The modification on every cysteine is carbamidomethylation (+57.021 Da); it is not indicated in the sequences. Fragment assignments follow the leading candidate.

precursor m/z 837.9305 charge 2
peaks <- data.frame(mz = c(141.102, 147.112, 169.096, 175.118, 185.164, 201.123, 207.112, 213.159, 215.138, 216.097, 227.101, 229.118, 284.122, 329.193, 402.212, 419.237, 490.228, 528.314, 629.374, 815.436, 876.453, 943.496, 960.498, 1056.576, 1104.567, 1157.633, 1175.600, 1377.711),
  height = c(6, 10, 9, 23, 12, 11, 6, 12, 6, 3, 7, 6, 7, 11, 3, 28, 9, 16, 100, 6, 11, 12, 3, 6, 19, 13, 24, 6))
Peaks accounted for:
| m/z | ion |
|---|---|
| 141.102 | a2 |
| 169.096 | b2 |
| 175.118 | y1 |
| 215.138 | TL internal |
| 227.101 | PE internal |
| 284.122 | PEG internal |
| 402.212 | y3-NH3 |
| 419.237 | y3 |
| 629.374 | y5 |
| 815.436 | y7 |
| 943.496 | y8 |
| 1056.576 | y9 |
| 1157.633 | y10 |
| 1377.711 | y12 |
Peptide matches:
- APEGYTLQADPIPFR (confidence 0.99)
Theoretical neutral mass: 1673.8413 Da | Error: +3.1 ppm | Explained intensity: 60% | Bond coverage: 9 of 14 | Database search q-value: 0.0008 | Neutral mass: 1673.846 Da

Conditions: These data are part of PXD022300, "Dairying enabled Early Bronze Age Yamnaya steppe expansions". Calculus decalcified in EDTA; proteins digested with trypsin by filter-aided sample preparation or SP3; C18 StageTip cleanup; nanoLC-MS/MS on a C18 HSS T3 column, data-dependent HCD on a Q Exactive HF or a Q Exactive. Enzymatic digestion was performed using trypsin. Run on Q Exactive HF.